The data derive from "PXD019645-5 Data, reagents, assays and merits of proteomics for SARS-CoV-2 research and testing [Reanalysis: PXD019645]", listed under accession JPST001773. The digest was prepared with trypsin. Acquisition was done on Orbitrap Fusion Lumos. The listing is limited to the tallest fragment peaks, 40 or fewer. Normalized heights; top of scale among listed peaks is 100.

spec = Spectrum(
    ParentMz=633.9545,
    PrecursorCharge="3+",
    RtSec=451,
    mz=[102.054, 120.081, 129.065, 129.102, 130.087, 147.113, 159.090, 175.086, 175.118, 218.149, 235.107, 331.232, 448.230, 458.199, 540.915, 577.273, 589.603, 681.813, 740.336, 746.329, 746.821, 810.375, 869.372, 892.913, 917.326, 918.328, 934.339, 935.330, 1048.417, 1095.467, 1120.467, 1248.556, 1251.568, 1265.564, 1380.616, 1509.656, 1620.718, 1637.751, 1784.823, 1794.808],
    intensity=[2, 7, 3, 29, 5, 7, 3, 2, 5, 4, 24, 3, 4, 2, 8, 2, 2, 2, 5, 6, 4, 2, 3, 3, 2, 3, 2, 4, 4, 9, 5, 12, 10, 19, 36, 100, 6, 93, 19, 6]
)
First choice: DFKEERPEEYESWR (99%)
Mods: none | Precursor mass error: -1.0 ppm | Measured neutral mass: 1898.842 Da | Residues the ladder does not order: P7-E8, S12-W13
Peak annotations:
  102.05 immonium E
  120.08 immonium F
  159.09 immonium W
  175.12 y1
  235.11 a2
  448.23 y3
  577.27 y4
  681.81 y10-H2O^2
  740.34 y5
  746.33 y11-H2O^2
  746.82 y11-NH3^2
  810.38 y12-H2O^2
  869.37 y6
  892.91 y13^2
  1095.47 y8
  1251.57 y9
  1380.62 y10
  1509.66 y11
  1620.72 y12-NH3
  1637.75 y12
  1784.82 y13